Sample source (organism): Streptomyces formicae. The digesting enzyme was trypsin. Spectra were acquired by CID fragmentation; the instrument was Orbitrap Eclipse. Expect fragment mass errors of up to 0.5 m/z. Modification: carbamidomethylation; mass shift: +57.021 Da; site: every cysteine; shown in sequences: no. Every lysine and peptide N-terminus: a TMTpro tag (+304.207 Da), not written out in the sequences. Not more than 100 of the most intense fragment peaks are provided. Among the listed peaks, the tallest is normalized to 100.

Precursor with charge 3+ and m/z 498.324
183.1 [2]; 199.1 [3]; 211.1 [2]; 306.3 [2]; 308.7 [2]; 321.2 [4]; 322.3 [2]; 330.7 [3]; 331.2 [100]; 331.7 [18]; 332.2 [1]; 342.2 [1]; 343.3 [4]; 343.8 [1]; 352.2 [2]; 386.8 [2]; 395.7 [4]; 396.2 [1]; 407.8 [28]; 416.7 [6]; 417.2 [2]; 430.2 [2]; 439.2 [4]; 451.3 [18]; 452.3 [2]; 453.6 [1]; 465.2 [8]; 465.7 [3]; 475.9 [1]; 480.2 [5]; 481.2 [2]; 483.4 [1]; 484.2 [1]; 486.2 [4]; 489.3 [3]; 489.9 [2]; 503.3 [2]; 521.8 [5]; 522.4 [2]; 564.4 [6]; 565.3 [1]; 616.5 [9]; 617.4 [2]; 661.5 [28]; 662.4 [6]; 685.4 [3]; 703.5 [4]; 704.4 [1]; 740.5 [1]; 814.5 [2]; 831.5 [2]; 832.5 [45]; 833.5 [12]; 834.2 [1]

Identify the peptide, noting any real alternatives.
VVLSEPLK (0.99)

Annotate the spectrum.
331.2 [y3^2+], 832.5 [b5], 407.8 [b5-18^2+], 661.5 [y3], 451.3 [y1], 833.5 [b5 isotope], 616.5 [b3], 465.2 [b6^2+], 564.4 [y2], 662.4 [y3 isotope], 521.8 [b7^2+], 343.3 [b4-18^2+], 395.7 [y4^2+], 703.5 [b4], 685.4 [b4-18], 452.3 [y1 isotope], 617.4 [b3 isotope], 704.4 [b4 isotope], 565.3 [y2 isotope]

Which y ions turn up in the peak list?
y1, y2, y3 and y4.

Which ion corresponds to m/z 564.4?
The ion y2 gives the peak at m/z 564.4; it corresponds to the last 2 residues (LK), charge 1+.

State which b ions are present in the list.
b3, b4, b5, b6 and b7.

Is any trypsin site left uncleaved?
Zero missed sites.